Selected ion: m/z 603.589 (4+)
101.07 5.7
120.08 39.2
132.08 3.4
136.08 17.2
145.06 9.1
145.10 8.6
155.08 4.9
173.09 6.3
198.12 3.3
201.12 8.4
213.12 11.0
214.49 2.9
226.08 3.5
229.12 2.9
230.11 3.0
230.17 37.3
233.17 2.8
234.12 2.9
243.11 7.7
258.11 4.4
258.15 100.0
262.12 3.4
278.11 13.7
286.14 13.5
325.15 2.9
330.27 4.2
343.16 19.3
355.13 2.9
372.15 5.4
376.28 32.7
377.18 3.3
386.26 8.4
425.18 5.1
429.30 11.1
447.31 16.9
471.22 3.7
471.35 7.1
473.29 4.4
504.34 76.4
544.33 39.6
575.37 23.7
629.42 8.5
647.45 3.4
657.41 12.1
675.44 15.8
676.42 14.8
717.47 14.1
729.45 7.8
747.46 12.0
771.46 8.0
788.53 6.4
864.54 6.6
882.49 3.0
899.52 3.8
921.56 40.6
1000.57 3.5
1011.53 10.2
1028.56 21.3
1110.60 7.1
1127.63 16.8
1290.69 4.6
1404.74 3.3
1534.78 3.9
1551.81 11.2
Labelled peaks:
376.28  y1 +K(tmt)
447.31  y2 +A
504.34  y3 +G
575.37  y4 +A
676.42  y5 +T
747.46  y6 +A
429.30  b2 +AK(tmt)
544.33  b3 +D
657.41  b4 +I
771.46  b5 +N
899.52  b6 +Q
1028.56  b7 +E
1127.63  b8 +V
1290.69  b9 +Y
1404.74  b10 +N
1551.81  b11 +F
729.45  y6-H2O
882.49  b6-NH3
1011.53  b7-NH3
1110.60  b8-NH3
1534.78  b11-NH3
629.42  a4
1000.57  a7
145.10  int. AT-CO
155.08  int. AT-H2O
173.09  int. AT
201.12  int. DI-CO
229.12  int. DI
230.11  int. TAG
234.12  int. NF-CO
243.11  int. NQ
258.11  int. QE
262.12  int. NF
278.11  int. YN
343.16  int. DIN
372.15  int. NQE
377.18  int. VYN
425.18  int. YNF
471.22  int. DINQ
473.29  int. K(tmt)D
101.07  immonium Q
120.08  immonium F
136.08  immonium Y
230.17  whole tag
Leading candidate: AK(tmt)DINQEVYNFLATAGAK(tmt) (confidence 99%)
Intensity explained: 68%
Backbone bonds with an ion: 16 of 17
Protein: Aconitate hydratase, mitochondrial (ACO2, Q99798)

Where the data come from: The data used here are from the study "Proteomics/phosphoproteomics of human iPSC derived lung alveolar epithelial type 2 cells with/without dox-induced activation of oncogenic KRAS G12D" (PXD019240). Species of origin: Homo sapiens. Experimental condition: strain: iPSC line with NKX2-1 GFP and SFTPC tdTomato reporters; material: iPSC-derived alveolar epithelial type 2 cells; genotype: doxycycline-inducible KRAS G12D in AAVS1; extract: whole proteome; tmt mix: doxycycline vs vehicle. For digestion, trypsin was used. The instrument in this experiment was Q Exactive HF-X. Processing: isotope clusters collapsed and converted to charge 1; other peaks left as measured.